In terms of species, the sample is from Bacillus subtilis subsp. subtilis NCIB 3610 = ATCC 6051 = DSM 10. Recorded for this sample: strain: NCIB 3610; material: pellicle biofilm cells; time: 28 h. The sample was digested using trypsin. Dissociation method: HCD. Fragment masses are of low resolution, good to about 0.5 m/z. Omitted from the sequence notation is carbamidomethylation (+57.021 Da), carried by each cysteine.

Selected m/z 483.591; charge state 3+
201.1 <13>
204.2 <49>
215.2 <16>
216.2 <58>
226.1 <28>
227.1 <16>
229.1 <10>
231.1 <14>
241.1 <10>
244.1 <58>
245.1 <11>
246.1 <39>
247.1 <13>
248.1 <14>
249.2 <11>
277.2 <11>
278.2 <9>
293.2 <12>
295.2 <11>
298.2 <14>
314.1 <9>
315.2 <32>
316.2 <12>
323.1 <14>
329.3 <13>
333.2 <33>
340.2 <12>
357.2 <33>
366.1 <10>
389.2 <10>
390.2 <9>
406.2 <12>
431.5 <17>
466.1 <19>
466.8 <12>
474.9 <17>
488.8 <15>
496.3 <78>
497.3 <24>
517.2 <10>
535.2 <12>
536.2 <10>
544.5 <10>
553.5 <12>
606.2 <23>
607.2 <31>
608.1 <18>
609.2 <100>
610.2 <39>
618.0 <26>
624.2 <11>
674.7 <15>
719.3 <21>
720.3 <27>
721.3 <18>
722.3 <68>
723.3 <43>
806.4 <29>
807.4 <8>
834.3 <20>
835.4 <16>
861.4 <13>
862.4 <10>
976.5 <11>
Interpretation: TLEEGLSSDRITK 0.99
PTMs: none
Elemental formula: C60H105N17O24
Calculated monoisotopic mass: 1447.7518 Da
Intensity explained: 15%
Precursor neutral mass: 1447.751 Da
Annotated peaks:
b(2)	215.2
y(2)-NH3	231.1
y(2)	248.1
b(9)++	466.8
y(9)++	488.8
y(4)	517.2
y(10)++	553.5
y(11)++	618.0
y(12)++	674.7
y(6)	719.3
y(7)	806.4
y(7) M+1	807.4
y(9)	976.5